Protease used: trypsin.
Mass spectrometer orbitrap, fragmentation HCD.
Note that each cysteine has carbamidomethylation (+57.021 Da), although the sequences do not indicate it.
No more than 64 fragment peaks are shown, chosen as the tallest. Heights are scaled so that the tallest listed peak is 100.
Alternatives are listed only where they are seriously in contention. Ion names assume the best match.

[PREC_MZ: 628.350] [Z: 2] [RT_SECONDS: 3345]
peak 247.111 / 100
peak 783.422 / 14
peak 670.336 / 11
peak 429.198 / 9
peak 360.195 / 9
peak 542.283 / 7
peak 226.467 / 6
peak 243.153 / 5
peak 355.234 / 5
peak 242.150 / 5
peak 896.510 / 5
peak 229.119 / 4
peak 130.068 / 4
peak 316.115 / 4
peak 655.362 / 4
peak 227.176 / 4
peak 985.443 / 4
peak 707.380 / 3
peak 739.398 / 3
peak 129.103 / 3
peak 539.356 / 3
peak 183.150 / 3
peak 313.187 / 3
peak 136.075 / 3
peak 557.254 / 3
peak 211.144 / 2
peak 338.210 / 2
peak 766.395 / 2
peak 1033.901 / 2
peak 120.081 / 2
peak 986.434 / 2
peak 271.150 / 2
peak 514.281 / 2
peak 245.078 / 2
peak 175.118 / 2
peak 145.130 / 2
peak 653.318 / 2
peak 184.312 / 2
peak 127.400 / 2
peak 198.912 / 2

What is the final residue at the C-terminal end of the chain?
Methionine, symbol M.

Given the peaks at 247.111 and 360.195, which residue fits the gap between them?
With a residue mass of 113.084, leucine or isoleucine (L/I) matches the gap of 113.084.

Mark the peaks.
{"247.11": "y2", "360.20": "y3", "229.12": "b2", "429.20": "b4", "542.28": "b5", "670.34": "b6", "783.42": "b7", "896.51": "b8", "653.32": "b6-NH3", "766.40": "b7-NH3", "183.15": "int(LP-CO)", "211.14": "int(LP)", "227.18": "int(II)", "242.15": "int(LQ)", "245.08": "int(DE)", "313.19": "int(ALQ)", "316.12": "int(DEA)", "355.23": "int(LQI)"}

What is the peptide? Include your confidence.
LDEALQIILPM [0.99]

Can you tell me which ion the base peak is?
m/z 247.111: y2, the last 2 residues (PM), charge 1+.

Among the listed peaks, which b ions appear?
b2, b4, b5, b6, b7 and b8.